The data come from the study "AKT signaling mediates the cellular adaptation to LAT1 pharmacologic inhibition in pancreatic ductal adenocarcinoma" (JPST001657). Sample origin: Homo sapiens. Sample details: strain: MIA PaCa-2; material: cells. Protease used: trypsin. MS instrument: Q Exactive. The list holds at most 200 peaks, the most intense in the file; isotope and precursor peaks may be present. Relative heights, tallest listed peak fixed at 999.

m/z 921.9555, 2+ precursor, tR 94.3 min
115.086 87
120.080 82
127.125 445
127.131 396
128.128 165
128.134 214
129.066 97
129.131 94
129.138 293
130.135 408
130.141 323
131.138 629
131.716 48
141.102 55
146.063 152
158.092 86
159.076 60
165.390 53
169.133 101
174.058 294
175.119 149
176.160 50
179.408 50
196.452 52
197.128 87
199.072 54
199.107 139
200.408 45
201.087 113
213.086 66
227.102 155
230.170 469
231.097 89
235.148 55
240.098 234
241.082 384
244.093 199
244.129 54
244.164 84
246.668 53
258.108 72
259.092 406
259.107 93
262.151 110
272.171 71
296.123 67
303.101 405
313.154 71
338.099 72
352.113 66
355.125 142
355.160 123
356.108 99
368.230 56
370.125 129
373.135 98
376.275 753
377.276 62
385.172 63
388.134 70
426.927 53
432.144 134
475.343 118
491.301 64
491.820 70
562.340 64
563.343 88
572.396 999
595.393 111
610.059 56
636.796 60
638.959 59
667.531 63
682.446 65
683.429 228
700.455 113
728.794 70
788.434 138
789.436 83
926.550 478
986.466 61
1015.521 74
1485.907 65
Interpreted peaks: 127.125 [reporter], 127.131 [reporter], 128.128 [reporter], 128.134 [reporter], 129.131 [reporter], 129.138 [reporter], 130.135 [reporter], 130.141 [reporter], 131.138 [reporter], 146.063 [a1], 174.058 [b1], 230.170 [cleaved tag], 303.101 [b2], 355.125 [internal-EQD-H2O], 355.160 [internal-PEQ], 370.125 [internal-EEE-H2O], 373.135 [internal-EQD], 376.275 [y1], 377.276 [y1 M+1], 388.134 [internal-EEE], 432.144 [b3], 475.343 [y2], 572.396 [y3], 682.446 [y4-H2O], 683.429 [y4-NH3], 700.455 [y4], 926.550 [y6]
Rank 1: [+42.0106]-MEEEQDLPEQPVK[+229.1629], 99%
Modifications: acetylation on the N-terminus and a TMT 6/10/11-plex tag on K13
Molecular formula: C76[13C]4H128N17[15N]O29S
Mass error: +2.4 ppm
Bond coverage: 8 of 12
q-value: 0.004
Species: Homo sapiens
Residues the ladder does not order: E4-L7, P8-E9